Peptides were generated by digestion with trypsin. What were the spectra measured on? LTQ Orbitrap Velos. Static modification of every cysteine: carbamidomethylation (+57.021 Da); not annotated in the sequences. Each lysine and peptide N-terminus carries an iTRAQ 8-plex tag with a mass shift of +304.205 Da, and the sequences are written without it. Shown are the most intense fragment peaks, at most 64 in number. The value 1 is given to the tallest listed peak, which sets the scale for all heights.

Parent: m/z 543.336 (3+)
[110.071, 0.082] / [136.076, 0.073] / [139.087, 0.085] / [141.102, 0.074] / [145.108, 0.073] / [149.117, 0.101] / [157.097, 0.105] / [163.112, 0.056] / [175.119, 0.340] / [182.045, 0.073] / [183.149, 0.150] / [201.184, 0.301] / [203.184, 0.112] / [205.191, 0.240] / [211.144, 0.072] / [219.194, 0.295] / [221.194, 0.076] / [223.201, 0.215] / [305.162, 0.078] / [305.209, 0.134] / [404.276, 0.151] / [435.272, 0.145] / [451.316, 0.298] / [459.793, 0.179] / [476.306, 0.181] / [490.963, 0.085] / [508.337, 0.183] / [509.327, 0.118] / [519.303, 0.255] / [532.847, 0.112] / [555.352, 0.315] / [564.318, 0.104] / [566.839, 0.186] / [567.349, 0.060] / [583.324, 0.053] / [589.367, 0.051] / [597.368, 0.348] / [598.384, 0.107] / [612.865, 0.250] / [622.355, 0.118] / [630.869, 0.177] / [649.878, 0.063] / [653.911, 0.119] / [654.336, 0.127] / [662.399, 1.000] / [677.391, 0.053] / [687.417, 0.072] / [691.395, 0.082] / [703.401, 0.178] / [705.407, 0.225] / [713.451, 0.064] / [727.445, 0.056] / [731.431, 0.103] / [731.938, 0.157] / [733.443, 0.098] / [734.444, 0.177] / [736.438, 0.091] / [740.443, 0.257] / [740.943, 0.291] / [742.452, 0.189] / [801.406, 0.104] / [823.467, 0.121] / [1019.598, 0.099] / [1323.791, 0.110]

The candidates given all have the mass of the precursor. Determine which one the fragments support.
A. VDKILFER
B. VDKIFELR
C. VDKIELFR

Option C. b and y ions with a match: 10 for A, 10 for B and 13 for C.

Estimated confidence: almost certain, 99%
Interpreted peaks: 175.119 (y1+) | 305.162 (y2-NH3+) | 305.209 (tag ion) | 404.276 (b1+) | 435.272 (y3+) | 476.306 (b3++) | 519.303 (b2+) | 532.847 (b4++) | 555.352 (y6++) | 564.318 (y4+) | 597.368 (b5++) | 612.865 (y7++) | 653.911 (b6++) | 677.391 (y5+) | 727.445 (b7++)